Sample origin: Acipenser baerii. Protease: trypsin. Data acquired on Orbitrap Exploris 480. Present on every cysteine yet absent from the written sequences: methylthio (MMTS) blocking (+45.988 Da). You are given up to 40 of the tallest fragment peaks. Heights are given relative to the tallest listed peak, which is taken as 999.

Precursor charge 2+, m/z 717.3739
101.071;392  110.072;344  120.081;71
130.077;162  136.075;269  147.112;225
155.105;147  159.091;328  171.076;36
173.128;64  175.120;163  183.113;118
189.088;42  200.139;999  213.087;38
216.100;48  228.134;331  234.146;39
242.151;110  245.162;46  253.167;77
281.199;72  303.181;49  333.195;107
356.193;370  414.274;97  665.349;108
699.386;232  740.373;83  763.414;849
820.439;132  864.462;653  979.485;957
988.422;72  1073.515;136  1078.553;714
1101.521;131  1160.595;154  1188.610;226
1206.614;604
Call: NIQVDTPYSIQR (confidence 0.99)
Modifications: none
Calculated monoisotopic mass: 1432.7310 Da
Cleavages seen: 7 of 11
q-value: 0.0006
Measured neutral mass: 1432.733 Da
Order taken from the database: N1-I2, P7-I10
Fragment matches: 175.120 y1+, 303.181 y2+, 763.414 y6+, 864.462 y7+, 979.485 y8+, 1078.553 y9+, 1206.614 y10+, 228.134 b2+, 356.193 b3+, 1188.610 y10-H2O+, 200.139 a2+, 242.151 internal-IQ, 101.071 Q immonium, 136.075 Y immonium